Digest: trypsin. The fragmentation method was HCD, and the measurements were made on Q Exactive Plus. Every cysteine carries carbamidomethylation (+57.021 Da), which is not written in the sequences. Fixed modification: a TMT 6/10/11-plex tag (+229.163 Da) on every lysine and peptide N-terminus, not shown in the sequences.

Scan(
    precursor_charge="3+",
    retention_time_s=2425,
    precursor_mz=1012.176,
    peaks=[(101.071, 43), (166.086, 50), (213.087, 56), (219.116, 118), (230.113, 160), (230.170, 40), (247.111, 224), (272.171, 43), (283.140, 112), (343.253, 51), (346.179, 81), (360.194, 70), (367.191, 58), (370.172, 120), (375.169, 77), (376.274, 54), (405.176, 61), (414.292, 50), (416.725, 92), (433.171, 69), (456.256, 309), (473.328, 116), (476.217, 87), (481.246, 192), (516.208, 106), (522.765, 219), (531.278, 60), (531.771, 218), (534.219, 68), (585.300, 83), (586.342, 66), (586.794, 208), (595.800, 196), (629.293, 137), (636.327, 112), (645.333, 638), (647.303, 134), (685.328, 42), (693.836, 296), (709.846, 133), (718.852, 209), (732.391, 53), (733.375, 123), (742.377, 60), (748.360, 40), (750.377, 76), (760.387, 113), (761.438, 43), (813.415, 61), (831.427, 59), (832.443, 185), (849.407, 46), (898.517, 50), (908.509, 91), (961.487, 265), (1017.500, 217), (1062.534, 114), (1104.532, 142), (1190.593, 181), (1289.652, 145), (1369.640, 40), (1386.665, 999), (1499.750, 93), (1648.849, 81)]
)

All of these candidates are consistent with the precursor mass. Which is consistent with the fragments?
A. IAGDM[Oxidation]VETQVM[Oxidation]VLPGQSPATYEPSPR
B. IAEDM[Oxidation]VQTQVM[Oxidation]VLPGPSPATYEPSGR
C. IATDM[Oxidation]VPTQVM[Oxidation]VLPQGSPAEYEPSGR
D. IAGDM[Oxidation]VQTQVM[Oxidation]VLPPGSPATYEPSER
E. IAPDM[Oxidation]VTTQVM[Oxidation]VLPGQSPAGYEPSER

A = IAGDM[Oxidation]VETQVM[Oxidation]VLPGQSPATYEPSPR.

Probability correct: 0.99
Annotation: 101.07: immonium Q, 219.12: int(M[Oxidation]V-CO), 230.11: int(TQ), 230.17: intact tag, 247.11: int(M[Oxidation]V), 272.17: y2, 283.14: int(PGQ), 343.25: b1, 346.18: int(VM[Oxidation]V), 360.19: int(M[Oxidation]VL), 370.17: int(PGQS), 375.17: int(QVM[Oxidation]), 414.29: b2, 456.26: y4, 476.22: int(TQVM[Oxidation]), 585.30: y5, 586.34: b4, 685.33: y13-NH3(2+), 693.84: y13(2+), 733.38: b5, 748.36: y6, 750.38: y14(2+), 832.44: b6, 849.41: y7, 961.49: b7, 1017.50: y9, 1062.53: b8, 1104.53: y10, 1190.59: b9, 1289.65: b10, 1369.64: y13-NH3, 1386.67: y13, 1499.75: y14, 1648.85: b13